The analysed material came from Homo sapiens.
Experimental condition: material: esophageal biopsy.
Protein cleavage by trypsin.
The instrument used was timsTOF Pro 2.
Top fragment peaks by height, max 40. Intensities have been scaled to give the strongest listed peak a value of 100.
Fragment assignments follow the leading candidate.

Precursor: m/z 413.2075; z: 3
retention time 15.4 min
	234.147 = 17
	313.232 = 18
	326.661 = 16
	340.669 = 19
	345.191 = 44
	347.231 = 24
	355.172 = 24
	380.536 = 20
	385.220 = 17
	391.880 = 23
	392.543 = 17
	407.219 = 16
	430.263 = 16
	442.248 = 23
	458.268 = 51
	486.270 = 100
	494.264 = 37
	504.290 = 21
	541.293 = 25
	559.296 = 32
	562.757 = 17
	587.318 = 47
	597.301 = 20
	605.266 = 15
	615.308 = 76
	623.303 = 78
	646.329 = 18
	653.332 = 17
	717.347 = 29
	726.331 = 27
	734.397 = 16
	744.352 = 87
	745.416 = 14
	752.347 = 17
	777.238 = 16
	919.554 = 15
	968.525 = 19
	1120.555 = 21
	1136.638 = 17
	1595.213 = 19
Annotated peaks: 486.270: b4 | 744.352: b6 | 623.303: y5 | 615.308: b5 | 587.318: a5 | 494.264: y4 | 726.331: b6-H2O | 347.231: y3 | 597.301: b5-H2O | 752.347: y6 | 562.757: y9(2+) | 234.147: y2 | 385.220: b3 | 430.263: y4-CH4SO
Peptide matches:
1. LRDTEEM[Oxidation]LSK [99%]
Theoretical neutral mass: 1236.6020 Da | Explained intensity: 51% | Bonds covered: 7 of 9 | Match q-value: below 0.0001